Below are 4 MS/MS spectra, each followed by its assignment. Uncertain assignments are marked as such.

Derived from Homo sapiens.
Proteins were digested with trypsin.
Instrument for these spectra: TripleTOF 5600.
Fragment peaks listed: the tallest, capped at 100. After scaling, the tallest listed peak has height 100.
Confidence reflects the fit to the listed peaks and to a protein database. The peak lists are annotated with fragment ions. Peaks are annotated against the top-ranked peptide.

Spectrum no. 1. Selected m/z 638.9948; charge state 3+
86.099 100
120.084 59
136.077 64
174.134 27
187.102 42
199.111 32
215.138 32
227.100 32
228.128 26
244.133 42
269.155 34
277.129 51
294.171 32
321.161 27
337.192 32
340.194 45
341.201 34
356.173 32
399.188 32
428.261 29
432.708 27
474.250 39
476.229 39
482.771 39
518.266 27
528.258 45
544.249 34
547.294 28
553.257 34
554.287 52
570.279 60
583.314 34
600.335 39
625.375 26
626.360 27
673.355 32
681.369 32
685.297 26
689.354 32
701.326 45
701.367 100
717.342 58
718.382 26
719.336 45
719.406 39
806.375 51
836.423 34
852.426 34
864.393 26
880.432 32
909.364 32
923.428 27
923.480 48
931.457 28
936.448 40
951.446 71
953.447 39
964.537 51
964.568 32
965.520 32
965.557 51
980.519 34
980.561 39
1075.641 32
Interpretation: unassigned
Measured neutral mass: 1913.963 Da

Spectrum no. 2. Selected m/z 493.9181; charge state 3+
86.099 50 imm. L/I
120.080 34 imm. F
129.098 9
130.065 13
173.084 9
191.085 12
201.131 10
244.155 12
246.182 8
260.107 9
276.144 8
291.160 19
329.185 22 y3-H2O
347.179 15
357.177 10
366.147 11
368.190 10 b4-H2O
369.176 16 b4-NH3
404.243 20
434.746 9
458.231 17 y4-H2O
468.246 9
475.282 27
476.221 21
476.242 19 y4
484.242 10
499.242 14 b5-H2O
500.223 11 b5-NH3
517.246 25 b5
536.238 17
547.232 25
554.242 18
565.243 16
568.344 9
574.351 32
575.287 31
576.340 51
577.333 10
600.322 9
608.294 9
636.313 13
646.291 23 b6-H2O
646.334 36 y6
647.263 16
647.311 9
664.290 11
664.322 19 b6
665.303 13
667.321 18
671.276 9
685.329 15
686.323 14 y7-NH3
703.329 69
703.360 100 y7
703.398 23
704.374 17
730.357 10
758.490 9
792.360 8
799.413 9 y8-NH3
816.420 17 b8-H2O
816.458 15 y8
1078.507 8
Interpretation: QAVSMFLGAVEEAK (65%)
Measured neutral mass: 1478.732 Da

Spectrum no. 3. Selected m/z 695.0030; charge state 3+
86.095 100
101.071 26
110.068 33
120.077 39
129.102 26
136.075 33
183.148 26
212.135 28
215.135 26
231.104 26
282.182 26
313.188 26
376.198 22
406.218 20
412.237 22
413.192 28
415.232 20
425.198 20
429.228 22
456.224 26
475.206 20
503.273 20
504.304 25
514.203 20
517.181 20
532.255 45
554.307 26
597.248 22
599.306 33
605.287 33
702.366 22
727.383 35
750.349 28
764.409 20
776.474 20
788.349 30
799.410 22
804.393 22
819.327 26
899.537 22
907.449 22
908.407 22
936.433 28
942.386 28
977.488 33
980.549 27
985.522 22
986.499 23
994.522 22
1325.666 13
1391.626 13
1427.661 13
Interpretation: no confident match
Measured neutral mass: 2081.987 Da

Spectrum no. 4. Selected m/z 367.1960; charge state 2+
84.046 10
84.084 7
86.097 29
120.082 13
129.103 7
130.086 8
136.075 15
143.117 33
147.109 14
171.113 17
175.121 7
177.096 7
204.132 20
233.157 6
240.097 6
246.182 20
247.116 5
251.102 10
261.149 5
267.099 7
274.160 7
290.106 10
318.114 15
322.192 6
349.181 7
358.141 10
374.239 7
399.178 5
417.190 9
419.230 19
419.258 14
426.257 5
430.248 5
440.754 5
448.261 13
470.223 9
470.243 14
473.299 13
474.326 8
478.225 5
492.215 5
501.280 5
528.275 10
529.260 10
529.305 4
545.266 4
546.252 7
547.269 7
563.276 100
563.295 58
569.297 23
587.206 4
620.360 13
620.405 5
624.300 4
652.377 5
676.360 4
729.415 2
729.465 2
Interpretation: not identified
Measured neutral mass: 732.377 Da